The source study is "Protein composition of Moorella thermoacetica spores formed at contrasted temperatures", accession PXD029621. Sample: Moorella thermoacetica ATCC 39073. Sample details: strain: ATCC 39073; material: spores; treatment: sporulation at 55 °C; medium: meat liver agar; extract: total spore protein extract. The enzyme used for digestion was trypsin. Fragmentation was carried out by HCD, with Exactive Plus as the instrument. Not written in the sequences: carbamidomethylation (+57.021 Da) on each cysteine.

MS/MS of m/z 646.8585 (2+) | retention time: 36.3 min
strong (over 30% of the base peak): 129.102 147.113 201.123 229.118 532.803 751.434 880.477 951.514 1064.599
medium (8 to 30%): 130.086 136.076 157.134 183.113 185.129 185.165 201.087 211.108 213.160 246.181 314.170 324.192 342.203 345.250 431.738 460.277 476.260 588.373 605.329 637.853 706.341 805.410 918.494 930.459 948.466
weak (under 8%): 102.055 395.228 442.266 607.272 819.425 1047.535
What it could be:
1. EVIAEYKDVVK [99%]
PTMs: none; Share of listed intensity explained: 91%; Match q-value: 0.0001; Measured neutral mass: 1291.702 Da; Order not shown by the fragments: E1-V2
Ions assigned: {"201.123": "a2", "229.118": "b2", "951.514": "y8", "147.113": "y1", "532.803": "y9++", "1064.599": "y9", "880.477": "y7", "129.102": "y1-H2O", "751.434": "y6", "476.260": "y8++", "637.853": "precursor-H2O++", "185.165": "internal-VI-CO", "130.086": "y1-NH3", "324.192": "b3-H2O", "211.108": "b2-H2O", "342.203": "b3", "460.277": "y4", "185.129": "internal-IA", "345.250": "y3", "588.373": "y5", "246.181": "y2", "157.134": "internal-IA-CO", "314.170": "internal-IAE", "930.459": "b8-H2O", "213.160": "internal-VI", "948.466": "b8", "431.738": "y7-H2O++", "201.087": "internal-AE", "136.076": "Y immonium", "395.228": "b4-H2O", "442.266": "y4-H2O", "1047.535": "b9", "102.055": "a1"}